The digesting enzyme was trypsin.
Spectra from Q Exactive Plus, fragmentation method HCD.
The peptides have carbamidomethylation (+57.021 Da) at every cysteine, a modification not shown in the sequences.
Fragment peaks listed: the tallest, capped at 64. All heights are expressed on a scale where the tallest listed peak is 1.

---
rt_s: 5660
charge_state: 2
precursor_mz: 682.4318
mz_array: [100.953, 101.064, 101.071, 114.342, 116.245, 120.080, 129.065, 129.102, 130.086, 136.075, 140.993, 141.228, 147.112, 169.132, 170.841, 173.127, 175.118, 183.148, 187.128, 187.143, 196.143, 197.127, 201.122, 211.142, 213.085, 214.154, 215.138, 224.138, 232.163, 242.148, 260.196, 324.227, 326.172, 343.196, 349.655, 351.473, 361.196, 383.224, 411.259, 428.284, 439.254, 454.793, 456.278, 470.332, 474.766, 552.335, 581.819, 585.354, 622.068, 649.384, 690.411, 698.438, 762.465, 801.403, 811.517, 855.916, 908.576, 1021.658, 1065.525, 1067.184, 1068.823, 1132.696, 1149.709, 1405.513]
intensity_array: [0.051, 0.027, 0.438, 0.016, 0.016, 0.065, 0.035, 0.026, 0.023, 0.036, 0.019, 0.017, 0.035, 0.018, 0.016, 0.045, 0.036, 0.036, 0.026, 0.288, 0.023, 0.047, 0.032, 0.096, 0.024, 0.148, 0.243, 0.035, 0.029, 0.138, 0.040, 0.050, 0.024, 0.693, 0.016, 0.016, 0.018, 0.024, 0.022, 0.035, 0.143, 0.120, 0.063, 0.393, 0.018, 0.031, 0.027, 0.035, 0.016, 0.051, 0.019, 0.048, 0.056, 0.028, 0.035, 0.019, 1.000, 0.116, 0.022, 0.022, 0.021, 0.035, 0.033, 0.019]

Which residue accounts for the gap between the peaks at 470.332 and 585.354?
Spacing 115.022 -> aspartate (D), residue mass 115.027.

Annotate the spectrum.
y1 +K (147.112), y2 +L (260.196), y4 +PL (470.332), y5 +D (585.354), y6 +I (698.438), y7 +I (811.517), y8 +P (908.576), y8++ (454.793), y9 +I (1021.658), y10 +Q (1149.709), b2 +TL (215.138), b3 +Q (343.196), b4 +I (456.278), y1-H2O (129.102), y1-NH3 (130.086), y10-NH3 (1132.696), b2-H2O (197.127), b3-NH3 (326.172), b4-NH3 (439.254), b6-NH3 (649.384), b7-NH3 (762.465), a2 (187.143), a4 (428.284), internal-IP-CO (183.148), internal-IP (211.142), internal-DP (213.085), internal-LQ-CO (214.154), internal-LQ (242.148), internal-IPI (324.227), imm. Q (101.071)

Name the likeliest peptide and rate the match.
TLQIPIIDPLLK
Est. probability: 0.99
Other contenders: n/a

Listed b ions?
b2, b3 and b4.

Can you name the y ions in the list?
y1, y2, y4, y5, y6, y7, y8, y9 and y10.

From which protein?
ENT domain-containing protein (AXG93_2415s1070, A0A176VUP1), residues 394 to 405.

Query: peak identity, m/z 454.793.
Peak at m/z 454.793, assigned y8++: the last 8 residues (PIIDPLLK), charge 2+.